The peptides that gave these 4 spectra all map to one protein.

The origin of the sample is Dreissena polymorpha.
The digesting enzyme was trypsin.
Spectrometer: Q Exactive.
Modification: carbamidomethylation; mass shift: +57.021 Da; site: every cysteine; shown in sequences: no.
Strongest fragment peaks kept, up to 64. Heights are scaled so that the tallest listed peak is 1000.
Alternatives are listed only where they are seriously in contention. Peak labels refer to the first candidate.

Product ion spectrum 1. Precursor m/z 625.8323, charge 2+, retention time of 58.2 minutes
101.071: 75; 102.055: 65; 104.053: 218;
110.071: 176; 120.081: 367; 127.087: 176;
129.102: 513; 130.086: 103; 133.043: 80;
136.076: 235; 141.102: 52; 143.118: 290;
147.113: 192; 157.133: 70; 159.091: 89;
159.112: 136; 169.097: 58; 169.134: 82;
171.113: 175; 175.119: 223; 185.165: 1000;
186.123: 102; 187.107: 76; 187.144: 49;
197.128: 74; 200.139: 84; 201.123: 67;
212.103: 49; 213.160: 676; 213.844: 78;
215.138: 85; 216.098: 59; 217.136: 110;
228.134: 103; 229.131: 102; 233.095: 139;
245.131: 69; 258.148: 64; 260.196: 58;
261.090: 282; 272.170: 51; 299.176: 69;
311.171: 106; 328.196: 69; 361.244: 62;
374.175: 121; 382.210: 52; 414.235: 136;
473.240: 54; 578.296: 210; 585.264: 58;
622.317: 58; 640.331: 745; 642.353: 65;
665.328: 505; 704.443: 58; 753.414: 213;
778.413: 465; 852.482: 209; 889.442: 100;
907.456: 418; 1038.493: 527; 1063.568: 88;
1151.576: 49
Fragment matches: immonium E at 102.055; immonium M at 104.053; y1-H2O at 129.102; y1-NH3 at 130.086; immonium C(cam) at 133.043; y1 at 147.113; a2 at 185.165; int(TL-CO) at 187.144; int(TL-H2O) at 197.128; int(LS) at 201.123; b2 at 213.160; int(TL) at 215.138; int(LM-CO) at 217.136; int(ME-CO) at 233.095; int(LM) at 245.131; y2 at 260.196; int(ME) at 261.090; y3 at 361.244; int(LME) at 374.175; b4 at 473.240; y5 at 578.296; y6 at 665.328; y7 at 778.413; y8-H2O at 889.442; y8 at 907.456; y9 at 1038.493; y10 at 1151.576
Proposed sequence: VLMELSGCTLK [90%]

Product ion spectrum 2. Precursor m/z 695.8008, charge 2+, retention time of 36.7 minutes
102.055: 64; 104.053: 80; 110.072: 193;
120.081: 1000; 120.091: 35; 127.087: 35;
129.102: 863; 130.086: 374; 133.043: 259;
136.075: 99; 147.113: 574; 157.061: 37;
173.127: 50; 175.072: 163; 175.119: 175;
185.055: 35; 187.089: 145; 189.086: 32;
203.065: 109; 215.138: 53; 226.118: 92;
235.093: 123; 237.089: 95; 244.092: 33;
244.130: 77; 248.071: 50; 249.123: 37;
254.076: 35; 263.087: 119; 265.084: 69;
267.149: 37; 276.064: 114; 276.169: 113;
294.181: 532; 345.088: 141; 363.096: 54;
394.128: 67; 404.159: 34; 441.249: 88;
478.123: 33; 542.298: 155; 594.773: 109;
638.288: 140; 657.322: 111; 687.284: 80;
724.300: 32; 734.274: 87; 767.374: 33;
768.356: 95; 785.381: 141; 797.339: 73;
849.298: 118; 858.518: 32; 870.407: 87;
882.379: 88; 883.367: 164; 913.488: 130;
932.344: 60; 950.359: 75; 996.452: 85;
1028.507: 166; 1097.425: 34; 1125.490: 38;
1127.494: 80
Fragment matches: immonium F at 120.081; y1-H2O at 129.102; y1-NH3 at 130.086; immonium C(cam) at 133.043; y1 at 147.113; a2 at 175.072; b2-H2O at 185.055; b2 at 203.065; int(QD) at 244.092; int(DK) at 244.130; int(SC) at 248.071; int(TF) at 249.123; int(CD) at 276.064; y2-H2O at 276.169; y2 at 294.181; b3-H2O at 345.088; b3 at 363.096; int(CDK) at 404.159; y3 at 441.249; b4 at 478.123; y4 at 542.298; y9^2 at 594.773; y10^2 at 638.288; y5 at 657.322; p-NH3^2 at 687.284; b6 at 734.274; y6-H2O at 767.374; y6-NH3 at 768.356; y6 at 785.381; b7 at 849.298; y7 at 913.488; b8-H2O at 932.344; b8 at 950.359; y8 at 1028.507; b9 at 1097.425
Proposed sequence: DSCDKQDTFFK [99%]

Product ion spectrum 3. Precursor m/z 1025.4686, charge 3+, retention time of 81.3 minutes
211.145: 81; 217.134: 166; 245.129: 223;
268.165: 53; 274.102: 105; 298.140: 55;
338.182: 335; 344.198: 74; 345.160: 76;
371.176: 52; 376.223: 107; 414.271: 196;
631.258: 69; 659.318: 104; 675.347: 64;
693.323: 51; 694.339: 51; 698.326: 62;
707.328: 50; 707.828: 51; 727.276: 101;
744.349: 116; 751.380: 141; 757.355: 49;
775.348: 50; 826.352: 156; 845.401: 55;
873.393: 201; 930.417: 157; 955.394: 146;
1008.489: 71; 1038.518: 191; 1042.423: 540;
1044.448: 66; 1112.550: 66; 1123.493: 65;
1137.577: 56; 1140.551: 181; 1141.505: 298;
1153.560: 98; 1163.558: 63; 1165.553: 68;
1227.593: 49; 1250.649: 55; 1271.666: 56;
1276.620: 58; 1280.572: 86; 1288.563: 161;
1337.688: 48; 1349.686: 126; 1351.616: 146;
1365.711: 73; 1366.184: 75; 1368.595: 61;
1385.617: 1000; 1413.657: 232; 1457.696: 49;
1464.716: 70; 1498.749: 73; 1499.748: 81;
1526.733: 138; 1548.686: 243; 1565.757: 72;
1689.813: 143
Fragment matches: int(PI) at 211.145; int(PF-CO) at 217.134; int(PF) at 245.129; int(GPI) at 268.165; int(SEG) at 274.102; y2 at 338.182; int(PFV) at 344.198; b6 at 631.258; b14-H2O^2 at 698.326; b14^2 at 707.328; b14^2 iso1 at 707.828; y5 at 727.276; b7 at 744.349; y6 at 826.352; b16^2 at 845.401; b8 at 873.393; b9 at 930.417; y7 at 955.394; y8 at 1042.423; a11 at 1112.550; y9-H2O at 1123.493; b11 at 1140.551; y9 at 1141.505; b22-H2O^2 at 1165.553; b12 at 1227.593; y10 at 1288.563; y11-NH3 at 1368.595; y11 at 1385.617; b14 at 1413.657; b15 at 1526.733; y12 at 1548.686; b16 at 1689.813
Proposed sequence: TMHGGFLEGPISEGIYPFVSEVNCDYR [99%]

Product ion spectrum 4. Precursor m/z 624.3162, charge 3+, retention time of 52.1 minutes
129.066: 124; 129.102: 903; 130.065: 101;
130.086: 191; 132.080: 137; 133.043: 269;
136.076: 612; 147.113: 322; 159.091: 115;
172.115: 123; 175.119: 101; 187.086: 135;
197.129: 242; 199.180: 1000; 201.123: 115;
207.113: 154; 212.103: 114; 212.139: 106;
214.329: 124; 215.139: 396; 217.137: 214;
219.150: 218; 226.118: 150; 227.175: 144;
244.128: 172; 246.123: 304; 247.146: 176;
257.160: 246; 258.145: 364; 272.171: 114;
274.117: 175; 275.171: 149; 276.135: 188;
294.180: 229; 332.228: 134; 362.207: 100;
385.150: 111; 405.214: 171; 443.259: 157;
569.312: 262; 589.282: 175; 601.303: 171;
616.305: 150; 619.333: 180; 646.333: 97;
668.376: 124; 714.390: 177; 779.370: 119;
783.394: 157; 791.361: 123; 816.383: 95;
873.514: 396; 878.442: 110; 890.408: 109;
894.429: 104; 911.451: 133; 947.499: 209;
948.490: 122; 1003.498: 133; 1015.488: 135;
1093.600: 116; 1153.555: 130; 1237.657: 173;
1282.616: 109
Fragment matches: y1-H2O at 129.102; y1-NH3 at 130.086; y1 at 147.113; a2 at 199.180; b2 at 227.175; y2 at 294.180; y3-NH3 at 405.214; y4 at 569.312; y5 at 668.376; y6 at 783.394; y7-NH3 at 894.429; y7 at 911.451; y9 at 1153.555
Proposed sequence: LIDTM[Oxidation]KNQQDVFQFK [99%]
Apparently also in the isolation window: EICSFGSGYGGNSILGKK, 3+, precursor 625.31. Ions: y3 at 332.228; y9 at 873.514; y11 at 1093.600; y13 at 1237.657

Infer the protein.
Vitellogenin domain-containing protein (DPMN_192633, A0A9D4BFA6).